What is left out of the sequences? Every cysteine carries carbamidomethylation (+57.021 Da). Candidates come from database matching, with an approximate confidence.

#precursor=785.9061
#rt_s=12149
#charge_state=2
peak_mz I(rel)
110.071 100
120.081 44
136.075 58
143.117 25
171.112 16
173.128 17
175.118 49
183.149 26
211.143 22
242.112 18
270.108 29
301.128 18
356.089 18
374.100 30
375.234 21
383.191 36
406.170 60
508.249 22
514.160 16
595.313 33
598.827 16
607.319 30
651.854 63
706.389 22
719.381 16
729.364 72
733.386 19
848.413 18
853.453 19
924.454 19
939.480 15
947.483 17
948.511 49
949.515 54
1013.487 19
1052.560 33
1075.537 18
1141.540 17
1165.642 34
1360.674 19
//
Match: LPGDIQVESLIHYS
Estimated confidence: confident, 99%
Formula: C71H111N17O23
Precursor mass error: -4.0 ppm
Matched intensity: 54%
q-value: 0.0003
Order not shown by the fragments: G3-D4, E8-S9
Assignments: 406.170 (y3), 848.413 (y7), 947.483 (y8), 1075.537 (y9), 1360.674 (y12), 729.364 (y13^2), 211.143 (b2), 383.191 (b4), 939.480 (b9), 1052.560 (b10), 1165.642 (b11), 651.854 (b12^2), 733.386 (b13^2), 183.149 (a2), 270.108 (internal PGD), 301.128 (internal HY), 110.071 (immonium H), 136.075 (immonium Y)

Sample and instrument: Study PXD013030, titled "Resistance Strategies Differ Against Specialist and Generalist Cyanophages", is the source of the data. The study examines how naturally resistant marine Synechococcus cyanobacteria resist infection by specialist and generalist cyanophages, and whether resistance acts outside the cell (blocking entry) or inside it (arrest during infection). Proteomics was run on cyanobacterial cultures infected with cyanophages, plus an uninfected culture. Recorded for this sample: organism: Synechococcus; treatment: cyanophage infection. Peptides were generated by digestion with trypsin. Instrument used: Q Exactive. Fragmentation used: HCD.